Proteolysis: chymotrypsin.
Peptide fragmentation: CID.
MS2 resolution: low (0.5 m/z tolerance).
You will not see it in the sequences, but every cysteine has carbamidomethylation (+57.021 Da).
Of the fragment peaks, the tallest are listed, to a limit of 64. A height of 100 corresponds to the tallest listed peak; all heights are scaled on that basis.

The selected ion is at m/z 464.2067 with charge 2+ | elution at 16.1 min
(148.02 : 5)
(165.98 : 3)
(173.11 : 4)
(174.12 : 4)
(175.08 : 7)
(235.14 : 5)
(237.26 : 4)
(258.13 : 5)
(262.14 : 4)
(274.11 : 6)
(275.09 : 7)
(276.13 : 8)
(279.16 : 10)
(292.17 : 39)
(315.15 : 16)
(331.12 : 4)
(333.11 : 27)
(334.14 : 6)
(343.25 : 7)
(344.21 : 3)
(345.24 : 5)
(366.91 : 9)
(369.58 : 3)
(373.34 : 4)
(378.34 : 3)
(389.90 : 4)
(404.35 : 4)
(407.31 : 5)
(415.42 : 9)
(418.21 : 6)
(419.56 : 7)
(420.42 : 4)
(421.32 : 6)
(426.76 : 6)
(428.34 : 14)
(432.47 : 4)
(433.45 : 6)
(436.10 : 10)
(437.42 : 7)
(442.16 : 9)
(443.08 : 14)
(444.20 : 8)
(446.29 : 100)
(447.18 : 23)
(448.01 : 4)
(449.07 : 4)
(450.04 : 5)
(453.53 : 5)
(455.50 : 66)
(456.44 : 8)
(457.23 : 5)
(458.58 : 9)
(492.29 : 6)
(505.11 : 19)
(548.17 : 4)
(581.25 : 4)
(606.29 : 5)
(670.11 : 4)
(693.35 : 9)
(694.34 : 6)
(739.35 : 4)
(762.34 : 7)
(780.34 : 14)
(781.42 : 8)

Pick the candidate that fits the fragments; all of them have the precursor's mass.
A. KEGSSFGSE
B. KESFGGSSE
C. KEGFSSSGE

B, that is, KESFGGSSE. Number of matched b and y ions: 8 for A, 11 for B and 7 for C.

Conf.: very high, 99%
Peak assignments: y1 148.02; y2 235.14; y5 436.10; b2 258.13; b3 345.24; b4 492.29; b6 606.29; b7 693.35; b8 780.34; y5-H2O 418.21; b8-H2O 762.34; p-H2O++ 455.50; b8 isotope 781.42